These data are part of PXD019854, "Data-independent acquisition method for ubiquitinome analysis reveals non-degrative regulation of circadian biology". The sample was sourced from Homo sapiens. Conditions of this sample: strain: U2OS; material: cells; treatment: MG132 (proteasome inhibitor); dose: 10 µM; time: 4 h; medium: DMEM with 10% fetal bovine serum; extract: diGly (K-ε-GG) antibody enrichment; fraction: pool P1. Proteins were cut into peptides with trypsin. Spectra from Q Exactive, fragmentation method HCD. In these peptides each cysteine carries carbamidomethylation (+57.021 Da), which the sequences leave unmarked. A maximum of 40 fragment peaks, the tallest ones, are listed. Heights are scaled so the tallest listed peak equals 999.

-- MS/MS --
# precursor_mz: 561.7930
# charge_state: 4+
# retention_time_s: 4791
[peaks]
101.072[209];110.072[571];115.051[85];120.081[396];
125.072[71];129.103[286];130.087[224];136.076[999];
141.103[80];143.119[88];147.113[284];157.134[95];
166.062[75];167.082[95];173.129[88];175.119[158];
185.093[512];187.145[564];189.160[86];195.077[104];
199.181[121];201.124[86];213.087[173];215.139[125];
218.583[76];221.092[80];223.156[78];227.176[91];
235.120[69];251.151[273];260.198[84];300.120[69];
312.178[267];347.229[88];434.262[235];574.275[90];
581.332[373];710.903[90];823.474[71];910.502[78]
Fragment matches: y1 = 147.113 | y2 = 260.198 | y3 = 347.229 | y4 = 434.262 | y5 = 581.332 | y6 = 823.474 | y7 = 910.502 | b2 = 213.087 | b3 = 300.120 | y1-H2O = 129.103 | y1-NH3 = 130.087 | b2-H2O = 195.077 | a2 = 185.093 | int. SL-CO = 173.129 | int. LL-CO = 199.181 | int. SL = 201.124 | int. LH-CO = 223.156 | int. LL = 227.176 | int. LH = 251.151 | immonium Q = 101.072 | immonium H = 110.072 | immonium F = 120.081
First choice: DPSSDLHLLLDQSK[GG]FSSLK
How sure: 99%
Precursor mass error: -0.2 ppm
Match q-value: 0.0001
Protein match: E3 SUMO-protein ligase ZNF451 (ZNF451, Q9Y4E5)
Position in protein: 410-428
Organism: Homo sapiens